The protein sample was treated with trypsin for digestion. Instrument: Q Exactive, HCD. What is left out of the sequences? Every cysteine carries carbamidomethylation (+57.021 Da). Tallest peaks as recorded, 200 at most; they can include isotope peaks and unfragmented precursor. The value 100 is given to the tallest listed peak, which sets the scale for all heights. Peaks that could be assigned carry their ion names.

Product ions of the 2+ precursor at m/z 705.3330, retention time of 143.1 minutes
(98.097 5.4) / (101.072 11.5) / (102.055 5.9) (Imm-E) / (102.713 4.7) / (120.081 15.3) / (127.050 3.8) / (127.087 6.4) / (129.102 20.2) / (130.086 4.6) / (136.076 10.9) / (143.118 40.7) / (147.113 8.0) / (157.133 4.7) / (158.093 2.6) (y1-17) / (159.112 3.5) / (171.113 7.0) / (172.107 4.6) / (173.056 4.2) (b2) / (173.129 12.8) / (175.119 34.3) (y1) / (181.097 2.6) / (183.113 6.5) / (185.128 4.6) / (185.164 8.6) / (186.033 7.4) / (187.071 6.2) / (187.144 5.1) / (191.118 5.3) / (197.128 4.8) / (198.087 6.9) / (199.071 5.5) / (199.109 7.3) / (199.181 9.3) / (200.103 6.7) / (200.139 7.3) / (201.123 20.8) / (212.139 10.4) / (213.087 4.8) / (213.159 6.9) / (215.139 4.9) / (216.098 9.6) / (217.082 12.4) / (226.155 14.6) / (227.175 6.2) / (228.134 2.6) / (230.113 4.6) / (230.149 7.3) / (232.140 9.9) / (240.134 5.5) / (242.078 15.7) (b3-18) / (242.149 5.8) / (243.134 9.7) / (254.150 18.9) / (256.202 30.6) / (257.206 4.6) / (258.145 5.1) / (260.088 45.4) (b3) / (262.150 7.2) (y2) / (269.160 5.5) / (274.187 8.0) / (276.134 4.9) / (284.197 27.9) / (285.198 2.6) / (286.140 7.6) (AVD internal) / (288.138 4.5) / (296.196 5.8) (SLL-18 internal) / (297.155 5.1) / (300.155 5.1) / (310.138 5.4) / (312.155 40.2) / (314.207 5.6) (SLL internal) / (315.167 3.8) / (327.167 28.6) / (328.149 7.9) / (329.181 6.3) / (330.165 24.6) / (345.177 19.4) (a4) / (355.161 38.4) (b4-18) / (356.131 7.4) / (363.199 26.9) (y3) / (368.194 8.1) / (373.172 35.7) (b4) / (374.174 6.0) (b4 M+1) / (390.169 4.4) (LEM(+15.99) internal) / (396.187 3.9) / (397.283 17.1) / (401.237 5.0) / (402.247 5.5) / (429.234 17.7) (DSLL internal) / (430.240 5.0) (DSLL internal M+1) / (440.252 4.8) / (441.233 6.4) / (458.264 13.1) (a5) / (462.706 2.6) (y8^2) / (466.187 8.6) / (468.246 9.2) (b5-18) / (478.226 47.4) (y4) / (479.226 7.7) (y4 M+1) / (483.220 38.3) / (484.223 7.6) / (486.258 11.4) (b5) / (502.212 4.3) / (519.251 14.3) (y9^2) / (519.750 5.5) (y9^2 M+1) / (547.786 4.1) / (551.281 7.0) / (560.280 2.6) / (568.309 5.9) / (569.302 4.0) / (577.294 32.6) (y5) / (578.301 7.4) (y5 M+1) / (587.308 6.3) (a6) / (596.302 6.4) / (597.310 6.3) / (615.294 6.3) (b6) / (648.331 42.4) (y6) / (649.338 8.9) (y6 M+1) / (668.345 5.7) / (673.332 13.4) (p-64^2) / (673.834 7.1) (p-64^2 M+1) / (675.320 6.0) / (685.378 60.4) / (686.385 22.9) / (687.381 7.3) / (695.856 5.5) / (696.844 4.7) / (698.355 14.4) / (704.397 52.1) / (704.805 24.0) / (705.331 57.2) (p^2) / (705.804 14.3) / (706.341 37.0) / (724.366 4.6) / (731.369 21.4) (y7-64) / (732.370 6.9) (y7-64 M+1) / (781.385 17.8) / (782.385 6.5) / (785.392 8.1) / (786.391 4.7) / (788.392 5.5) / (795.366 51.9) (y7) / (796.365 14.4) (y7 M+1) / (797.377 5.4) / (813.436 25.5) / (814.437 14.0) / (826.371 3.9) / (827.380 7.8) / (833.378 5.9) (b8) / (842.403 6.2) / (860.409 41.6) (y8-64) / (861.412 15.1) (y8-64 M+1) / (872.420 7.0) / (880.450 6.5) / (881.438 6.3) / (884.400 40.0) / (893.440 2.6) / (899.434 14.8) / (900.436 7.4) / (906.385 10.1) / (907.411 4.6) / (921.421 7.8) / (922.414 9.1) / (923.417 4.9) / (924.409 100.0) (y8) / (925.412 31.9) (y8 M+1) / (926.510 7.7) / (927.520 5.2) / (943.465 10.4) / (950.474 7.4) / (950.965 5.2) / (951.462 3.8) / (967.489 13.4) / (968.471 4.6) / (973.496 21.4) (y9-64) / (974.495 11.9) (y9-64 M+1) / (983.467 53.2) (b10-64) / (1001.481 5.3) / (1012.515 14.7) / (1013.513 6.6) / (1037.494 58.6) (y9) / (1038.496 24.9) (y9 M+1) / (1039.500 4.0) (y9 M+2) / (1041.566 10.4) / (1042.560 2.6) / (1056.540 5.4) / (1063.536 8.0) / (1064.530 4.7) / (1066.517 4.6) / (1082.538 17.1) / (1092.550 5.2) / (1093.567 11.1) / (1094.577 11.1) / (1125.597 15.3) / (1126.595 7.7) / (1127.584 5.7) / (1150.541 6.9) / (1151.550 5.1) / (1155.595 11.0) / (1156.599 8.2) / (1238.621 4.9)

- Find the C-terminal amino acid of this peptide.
  Arginine (R).

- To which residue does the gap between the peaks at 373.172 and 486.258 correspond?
  The peaks are 113.086 apart, matching leucine or isoleucine (L/I) with residue mass 113.084.

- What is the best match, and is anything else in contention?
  {"GDSLLEM(+15.99)AVDTSR": 0.99}

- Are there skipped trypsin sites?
  None.

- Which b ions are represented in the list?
  b2, b3, b4, b5, b6 and b8.

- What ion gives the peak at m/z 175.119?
  Assignment for m/z 175.119: y1, i.e. the last residue (R), charge 1+.

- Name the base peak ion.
  The signal at m/z 924.409 corresponds to y8, namely the last 8 residues (EMAVDTSR), charge 1+.